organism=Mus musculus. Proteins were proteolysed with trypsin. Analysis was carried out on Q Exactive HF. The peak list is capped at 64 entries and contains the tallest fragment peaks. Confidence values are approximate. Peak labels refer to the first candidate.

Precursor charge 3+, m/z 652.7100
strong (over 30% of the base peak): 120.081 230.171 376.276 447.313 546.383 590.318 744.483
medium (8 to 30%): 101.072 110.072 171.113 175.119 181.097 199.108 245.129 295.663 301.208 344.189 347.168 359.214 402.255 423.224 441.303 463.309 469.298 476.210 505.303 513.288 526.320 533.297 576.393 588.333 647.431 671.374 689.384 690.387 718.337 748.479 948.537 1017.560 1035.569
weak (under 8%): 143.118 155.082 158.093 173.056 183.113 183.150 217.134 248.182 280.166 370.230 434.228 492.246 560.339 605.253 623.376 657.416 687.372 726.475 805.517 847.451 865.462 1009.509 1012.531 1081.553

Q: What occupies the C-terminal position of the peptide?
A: That is lysine (K).

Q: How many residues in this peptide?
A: A total of 15 residues.

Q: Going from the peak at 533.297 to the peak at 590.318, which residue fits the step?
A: Observed 57.021, residue mass 57.021, matched to glycine (G).

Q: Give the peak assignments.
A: [(376.276, "y1 +K[+229.1629]"), (447.313, "y2 +A"), (546.383, "y3 +V"), (647.431, "y4 +T"), (744.483, "y5 +P"), (434.228, "b2 +[+229.1629]-M[+15.9949]G"), (533.297, "b3 +V"), (590.318, "b4 +G"), (687.372, "b5 +P"), (1012.531, "b8 +PLD"), (726.475, "y5-H2O"), (370.230, "b2-CH4SO"), (469.298, "b3-CH4SO"), (526.320, "b4-CH4SO"), (623.376, "b5-CH4SO"), (948.537, "b8-CH4SO"), (1035.569, "b9-CH4SO"), (1081.553, "b9-H2O"), (505.303, "a3"), (423.224, "int. PPLD"), (230.171, "cleaved tag")]

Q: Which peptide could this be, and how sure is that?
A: [+229.1629]-M[+15.9949]GVGPPLDSIPTVAK[+229.1629]
Match confidence: fairly high
Not ruled out: nothing close

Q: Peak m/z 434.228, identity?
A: m/z 434.228 corresponds to b2, i.e. the first 2 residues (MG), charge 1+.